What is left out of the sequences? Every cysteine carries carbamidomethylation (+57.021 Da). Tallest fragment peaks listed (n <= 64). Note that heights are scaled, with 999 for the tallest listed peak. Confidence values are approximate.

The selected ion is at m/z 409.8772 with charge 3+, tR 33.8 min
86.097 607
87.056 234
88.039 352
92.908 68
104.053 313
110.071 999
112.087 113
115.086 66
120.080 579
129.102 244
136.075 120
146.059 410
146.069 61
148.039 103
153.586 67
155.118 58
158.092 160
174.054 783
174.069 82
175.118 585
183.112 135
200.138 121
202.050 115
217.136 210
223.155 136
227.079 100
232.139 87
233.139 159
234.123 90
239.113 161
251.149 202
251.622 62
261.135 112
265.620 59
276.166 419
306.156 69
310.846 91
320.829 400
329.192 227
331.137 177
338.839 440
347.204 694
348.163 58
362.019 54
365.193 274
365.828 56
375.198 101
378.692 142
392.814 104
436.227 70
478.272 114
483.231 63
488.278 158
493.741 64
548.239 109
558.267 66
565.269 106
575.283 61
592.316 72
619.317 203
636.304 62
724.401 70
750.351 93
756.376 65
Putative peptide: NLHINAW[Dioxidation]ATR (0.90)
Mods: dioxidation on W7; Calculated monoisotopic mass: 1226.6156 Da; Explained intensity: 44%; Cleavages seen: 7 of 9; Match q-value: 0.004; Protein: Alginate export domain-containing protein (NITMOv2_4425, A0A0K2GIM6); Position in protein: 385-394; Taxon: Nitrospira moscoviensis; Observed mass: 1226.610 Da
Labelled peaks:
86.097 607 immonium L/I
87.056 234 a(1)
88.039 352 ?
92.908 68 ?
104.053 313 ?
110.071 999 immonium H
112.087 113 immonium R-NH3
115.086 66 ?
120.080 579 ?
129.102 244 ?
136.075 120 ?
146.059 410 ?
146.069 61 ?
148.039 103 ?
153.586 67 ?
155.118 58 ?
158.092 160 y(1)-NH3
174.054 783 ?
174.069 82 ?
175.118 585 y(1)
183.112 135 ?
200.138 121 a(2)
202.050 115 ?
217.136 210 ?
223.155 136 int(LH-CO)
227.079 100 ?
232.139 87 ?
233.139 159 ?
234.123 90 ?
239.113 161 ?
251.149 202 int(LH)
251.622 62 ?
261.135 112 ?
265.620 59 ?
276.166 419 y(2)
306.156 69 ?
310.846 91 ?
320.829 400 ?
329.192 227 y(3)-H2O
331.137 177 ?
338.839 440 ?
347.204 694 y(3)
348.163 58 b(3)-NH3
362.019 54 ?
365.193 274 b(3)
365.828 56 ?
375.198 101 ?
378.692 142 ?
392.814 104 ?
436.227 70 int(HINA)
478.272 114 b(4)
483.231 63 ?
488.278 158 ?
493.741 64 ?
548.239 109 y(4)-NH3
558.267 66 ?
565.269 106 y(4)
575.283 61 b(5)-NH3
592.316 72 b(5)
619.317 203 ?
636.304 62 y(5)
724.401 70 ?
750.351 93 y(6)
756.376 65 ?

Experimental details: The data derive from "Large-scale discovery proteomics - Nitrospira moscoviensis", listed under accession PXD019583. The sample comes from Nitrospira moscoviensis. The protein sample was treated with trypsin for digestion. These spectra were measured on Q Exactive.